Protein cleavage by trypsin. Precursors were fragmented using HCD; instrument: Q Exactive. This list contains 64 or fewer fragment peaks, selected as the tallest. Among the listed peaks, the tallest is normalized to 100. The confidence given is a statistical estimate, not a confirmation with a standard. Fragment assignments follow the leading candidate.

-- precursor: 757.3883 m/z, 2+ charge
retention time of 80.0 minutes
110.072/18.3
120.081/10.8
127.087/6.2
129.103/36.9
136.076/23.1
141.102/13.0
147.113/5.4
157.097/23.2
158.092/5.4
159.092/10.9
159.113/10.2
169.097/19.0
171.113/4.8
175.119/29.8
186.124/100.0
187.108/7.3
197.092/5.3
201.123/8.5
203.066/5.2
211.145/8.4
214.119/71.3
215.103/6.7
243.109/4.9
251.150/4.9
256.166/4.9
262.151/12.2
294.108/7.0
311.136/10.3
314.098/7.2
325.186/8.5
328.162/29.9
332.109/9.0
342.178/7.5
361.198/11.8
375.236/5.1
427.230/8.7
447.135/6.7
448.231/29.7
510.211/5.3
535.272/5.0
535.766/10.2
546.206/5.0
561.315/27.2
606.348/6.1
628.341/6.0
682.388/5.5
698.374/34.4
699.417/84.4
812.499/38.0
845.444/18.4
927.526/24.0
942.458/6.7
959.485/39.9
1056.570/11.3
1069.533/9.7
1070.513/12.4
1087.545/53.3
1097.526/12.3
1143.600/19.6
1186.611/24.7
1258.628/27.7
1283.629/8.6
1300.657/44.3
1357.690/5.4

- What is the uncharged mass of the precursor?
  1512.762 Da, from (m/z − 1.00728) × 2.

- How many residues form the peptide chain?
  The peptide is 12 residues long.

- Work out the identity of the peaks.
  imm(H): 110.072
imm(F): 120.081
y1-NH3+: 158.092
imm(W): 159.092
y1+: 175.119
a2+: 186.124
b2-NH3+: 197.092
int. LS: 201.123
b2+: 214.119
int. QN: 243.109
int. HL: 251.150
b3-NH3+: 311.136
b3+: 328.162
int. NVQ: 342.178
y2+: 361.198
b4+: 427.230
y3+: 448.231
y8-H2O++: 535.272
y8-NH3++: 535.766
y4+: 561.315
y5+: 698.374
y6+: 845.444
y7-NH3+: 942.458
y7+: 959.485
y8-H2O+: 1069.533
y8-NH3+: 1070.513
y8+: 1087.545
y9+: 1186.611
y10-NH3+: 1283.629
y10+: 1300.657

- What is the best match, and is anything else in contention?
  NVNVQNFHLSWR
Confidence: 99%
Not ruled out: none

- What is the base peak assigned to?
  m/z: 186.124 | Ion: a2+ | Description: the first 2 residues (NV), charge 1+, minus CO

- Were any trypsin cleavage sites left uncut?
  Zero.

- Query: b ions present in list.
  b2, b3 and b4.